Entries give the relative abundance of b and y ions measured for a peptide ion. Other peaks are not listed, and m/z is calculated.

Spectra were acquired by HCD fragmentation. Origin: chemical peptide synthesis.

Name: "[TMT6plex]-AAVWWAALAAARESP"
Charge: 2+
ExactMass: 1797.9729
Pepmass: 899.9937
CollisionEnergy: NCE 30
peak_mz: [116.07,203.10,301.21,372.24,471.31,488.25,559.28,630.32,657.39,701.36,734.42,798.95,814.44,842.46,843.47,885.48,914.51,956.52,985.55,1098.63,1142.60,1169.67,1240.70,1328.67,1427.74,1498.78]
i: [4,5,37,60,100,5,5,13,52,20,24,30,15,58,28,40,23,46,22,16,43,9,4,56,18,17]
annotation: ["y1","y2","b1","b2","b3","y4","y5","y6","b4","y7","b12 2+","b13 2+","y8","b14 2+","b5","y9","b6","y10","b7","b8","y11","b9","b10","y12","y13","y14"]

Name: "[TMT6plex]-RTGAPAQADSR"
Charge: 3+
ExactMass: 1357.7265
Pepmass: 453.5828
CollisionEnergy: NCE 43
peak_mz: [175.12,193.64,262.15,272.67,308.19,356.72,377.18,386.27,392.24,448.22,456.27,544.34,549.30,576.27,615.38,647.31,744.36,783.47]
i: [62,2,100,8,9,16,3,3,9,5,9,7,2,8,9,12,6,4]
annotation: ["y1","b1 2+","y2","b3 2+","b4 2+","b5 2+","y3","b1","b6 2+","y4","b7 2+","b3","b9 2+","y5","b4","y6","y7","b6"]

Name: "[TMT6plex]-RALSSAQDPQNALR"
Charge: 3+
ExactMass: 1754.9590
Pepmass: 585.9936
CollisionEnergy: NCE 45
peak_mz: [175.12,193.64,229.16,285.70,288.20,329.22,349.70,359.24,372.73,386.27,408.25,457.31,472.28,473.28,529.79,570.39,578.32,601.34,642.35,657.42,698.39,744.46,813.42,815.49,941.48,943.55,1058.58]
i: [46,11,5,3,6,6,2,16,15,7,9,2,14,19,50,2,3,17,2,4,100,11,4,10,2,4,10]
annotation: ["y1","b1 2+","b2 2+","b3 2+","y2","b4 2+","y6 2+","y3","b5 2+","b1","b6 2+","b2","b7 2+","y4","b8 2+","b3","b9 2+","y5","b10 2+","b4","y6","b5","y7","b6","y8","b7","b8"]

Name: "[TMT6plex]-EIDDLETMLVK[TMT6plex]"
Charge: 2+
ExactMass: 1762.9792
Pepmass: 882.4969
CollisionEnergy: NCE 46
peak_mz: [359.21,376.28,472.30,475.34,587.32,588.43,702.35,719.47,815.43,820.52,944.48,1045.53,1176.57]
i: [72,39,15,17,40,8,100,3,23,3,27,13,4]
annotation: ["b1","y1","b2","y2","b3","y3","b4","y4","b5","y5","b6","b7","b8"]

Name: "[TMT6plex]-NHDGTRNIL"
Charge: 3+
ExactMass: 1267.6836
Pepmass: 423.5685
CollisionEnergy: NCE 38
peak_mz: [132.10,241.14,298.65,327.16,344.21,377.69,455.74,463.25,481.27,512.76,515.33,596.30,616.38,653.32,673.40,754.37,788.43]
i: [15,35,34,13,100,3,22,2,15,41,4,15,6,2,49,3,20]
annotation: ["y1","b2 2+","b3 2+","b4 2+","b1","b5 2+","b6 2+","y8 2+","b2","b7 2+","y4","b3","y5","b4","y6","b5","y7"]

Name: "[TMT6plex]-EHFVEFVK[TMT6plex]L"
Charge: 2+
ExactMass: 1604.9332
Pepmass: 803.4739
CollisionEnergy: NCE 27
peak_mz: [359.21,489.36,496.27,624.37,643.34,735.50,737.93,742.41,864.54,871.45,963.61,1110.68]
i: [100,67,67,33,67,67,100,33,67,67,33,33]
annotation: ["b1","y2","b2","y8 2+","b3","y4","b8 2+","b4","y5","b5","y6","y7"]

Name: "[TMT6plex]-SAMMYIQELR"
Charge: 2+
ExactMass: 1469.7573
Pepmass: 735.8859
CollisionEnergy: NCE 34
peak_mz: [175.12,288.20,317.20,388.24,519.28,545.30,650.32,658.39,813.38,926.47,952.49,1054.53,1083.53,1154.57,1183.57,1296.65]
i: [50,100,26,21,34,10,35,9,70,42,22,25,13,29,54,19]
annotation: ["y1","y2","b1","b2","b3","y4","b4","y5","b5","b6","y7","b7","y8","y9","b8","b9"]

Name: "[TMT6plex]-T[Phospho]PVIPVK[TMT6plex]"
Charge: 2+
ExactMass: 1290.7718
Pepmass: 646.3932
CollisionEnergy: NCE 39
peak_mz: [376.28,411.18,475.34,572.40,607.31,685.48,720.39,784.55,881.60]
i: [25,23,3,100,2,14,2,2,16]
annotation: ["y1","b1","y2","y3","b3","y4","b4","y5","y6"]

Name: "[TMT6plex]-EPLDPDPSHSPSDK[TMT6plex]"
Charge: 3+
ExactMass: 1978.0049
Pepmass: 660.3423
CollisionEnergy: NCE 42
peak_mz: [338.20,359.21,376.28,381.71,450.24,456.27,491.30,493.76,542.29,569.35,578.33,675.39,684.38,762.42,781.43,896.46,899.48,986.51,1080.54,1083.56]
i: [4,83,63,1,3,12,11,1,3,13,18,81,100,32,1,27,2,1,4,1]
annotation: ["y4 2+","b1","y1","y5 2+","y6 2+","b2","y2","y7 2+","y8 2+","b3","y3","y4","b4","y5","b5","b6","y6","y7","b8","y8"]

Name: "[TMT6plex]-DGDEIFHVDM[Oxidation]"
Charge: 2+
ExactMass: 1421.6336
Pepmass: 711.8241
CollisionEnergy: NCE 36
peak_mz: [166.05,281.08,345.20,380.15,402.22,517.25,522.25,571.79,629.30,646.29,664.28,759.37,906.44,1043.50]
i: [14,12,6,5,2,26,53,9,23,63,2,78,100,4]
annotation: ["y1","y2","b1","y3","b2","b3","b7 2+","b8 2+","b9 2+","b4","y5","b5","b6","b7"]

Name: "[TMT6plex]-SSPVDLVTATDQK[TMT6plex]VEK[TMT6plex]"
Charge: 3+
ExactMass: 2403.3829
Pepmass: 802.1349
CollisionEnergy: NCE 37
peak_mz: [317.20,376.28,404.23,481.33,505.32,545.36,600.36,602.87,604.39,653.39,688.91,715.38,739.43,788.97,828.47,845.51,901.01,903.02,927.53,950.54,961.64,1001.09,1015.06,1028.58,1044.60,1089.70,1099.62,1200.67,1204.73,1305.78,1315.69,1376.81,1477.86,1576.93]
i: [35,38,48,5,25,73,15,8,25,10,10,100,20,10,32,20,10,8,20,5,5,18,5,8,8,10,2,2,5,8,15,8,12,2]
annotation: ["b1","y1","b2","y4 2+","y2","y5 2+","b4","y6 2+","y3","y7 2+","y8 2+","b5","y9 2+","y10 2+","b6","y11 2+","b13 2+","y12 2+","b7","b14 2+","y4","y14 2+","b15 2+","b8","y15 2+","y5","b9","b10","y6","y7","b11","y8","y9","y10"]

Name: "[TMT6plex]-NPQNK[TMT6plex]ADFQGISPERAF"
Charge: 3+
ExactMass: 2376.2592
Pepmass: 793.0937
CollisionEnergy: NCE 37
peak_mz: [166.09,344.21,393.22,520.82,556.33,569.32,613.85,619.32,683.37,687.38,706.35,751.41,779.92,819.44,836.46,847.96,876.46,879.98,969.01,993.03,1004.52,1017.53,1151.58,1266.61,1337.65]
i: [15,87,21,16,13,12,100,18,6,14,23,16,35,7,15,6,22,17,5,6,13,49,51,11,10]
annotation: ["y1","b1","y3","b5 2+","b6 2+","b3","b7 2+","y5","b4","b8 2+","y6","b9 2+","b10 2+","y7","b11 2+","y13 2+","y8","b12 2+","y15 2+","b14 2+","y9","y16 2+","y10","y11","y12"]

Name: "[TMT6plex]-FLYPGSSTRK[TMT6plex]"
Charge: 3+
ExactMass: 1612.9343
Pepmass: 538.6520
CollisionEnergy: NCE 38
peak_mz: [266.69,317.22,360.73,376.28,377.24,404.25,432.76,481.29,490.32,562.82,619.36,653.39,807.46,864.51,894.49,961.56,981.52,1082.57,1124.63,1237.71]
i: [4,6,5,51,64,6,3,71,96,49,43,100,17,6,5,45,1,4,8,2]
annotation: ["y2 2+","y3 2+","y4 2+","y1","b1","y5 2+","y6 2+","y7 2+","b2","y8 2+","y9 2+","b3","b5","y6","b6","y7","b7","b8","y8","y9"]

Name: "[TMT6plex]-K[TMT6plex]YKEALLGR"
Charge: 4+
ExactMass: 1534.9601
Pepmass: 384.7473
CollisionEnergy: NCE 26
peak_mz: [175.12,232.14,294.22,336.55,345.22,360.23,375.75,439.80,458.31,504.32,529.35,539.84,596.38,658.39]
i: [20,41,10,19,100,25,17,45,29,43,15,36,22,7]
annotation: ["y1","y2","b1 2+","b4 3+","y3","b5 3+","b2 2+","b3 2+","y4","b4 2+","y5","b5 2+","b6 2+","y6"]